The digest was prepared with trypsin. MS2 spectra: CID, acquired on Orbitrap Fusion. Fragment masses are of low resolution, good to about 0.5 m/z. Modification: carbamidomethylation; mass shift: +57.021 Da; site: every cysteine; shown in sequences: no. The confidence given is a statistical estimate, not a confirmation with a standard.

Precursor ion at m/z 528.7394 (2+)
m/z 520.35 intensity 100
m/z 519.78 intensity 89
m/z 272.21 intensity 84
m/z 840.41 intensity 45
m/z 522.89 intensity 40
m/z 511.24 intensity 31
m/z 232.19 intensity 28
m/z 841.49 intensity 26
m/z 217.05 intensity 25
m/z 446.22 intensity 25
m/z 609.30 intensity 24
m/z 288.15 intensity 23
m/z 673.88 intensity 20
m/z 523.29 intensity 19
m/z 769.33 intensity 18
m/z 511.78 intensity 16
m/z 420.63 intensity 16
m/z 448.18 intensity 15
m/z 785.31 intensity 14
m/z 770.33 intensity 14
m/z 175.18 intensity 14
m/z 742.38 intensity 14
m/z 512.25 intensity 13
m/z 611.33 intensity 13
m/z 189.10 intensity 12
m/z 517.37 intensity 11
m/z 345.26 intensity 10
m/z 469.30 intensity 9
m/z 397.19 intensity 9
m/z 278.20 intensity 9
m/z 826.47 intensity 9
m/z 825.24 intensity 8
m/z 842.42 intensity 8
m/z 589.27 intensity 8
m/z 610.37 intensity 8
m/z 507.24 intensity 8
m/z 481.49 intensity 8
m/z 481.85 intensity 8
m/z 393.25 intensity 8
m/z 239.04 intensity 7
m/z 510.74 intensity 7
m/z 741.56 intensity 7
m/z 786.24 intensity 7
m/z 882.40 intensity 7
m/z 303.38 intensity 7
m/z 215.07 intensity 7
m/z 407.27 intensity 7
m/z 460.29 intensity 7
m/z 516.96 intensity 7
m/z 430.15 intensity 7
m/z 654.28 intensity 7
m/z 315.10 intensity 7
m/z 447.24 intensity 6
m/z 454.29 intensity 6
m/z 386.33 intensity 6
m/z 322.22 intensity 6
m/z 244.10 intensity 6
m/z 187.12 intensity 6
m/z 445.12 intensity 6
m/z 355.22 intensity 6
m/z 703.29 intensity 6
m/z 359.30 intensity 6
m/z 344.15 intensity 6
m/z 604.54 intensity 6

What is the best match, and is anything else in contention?
SEACYTIGR (almost certain)

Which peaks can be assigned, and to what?
  175.18 y1
  189.10 a2
  217.05 b2
  232.19 y2
  288.15 b3
  345.26 y3
  420.63 y7^2
  430.15 b4-H2O
  446.22 y4
  447.24 y4 13C
  448.18 b4
  519.78 parent-H2O^2
  609.30 y5
  610.37 y5 13C
  611.33 b5
  769.33 y6
  825.24 b7
  840.41 y7
  841.49 y7 13C
  882.40 b8

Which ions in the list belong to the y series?
y1, y2, y3, y4, y5, y6 and y7.

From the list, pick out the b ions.
b2, b3, b4, b5, b7 and b8.

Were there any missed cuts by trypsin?
The peptide contains none.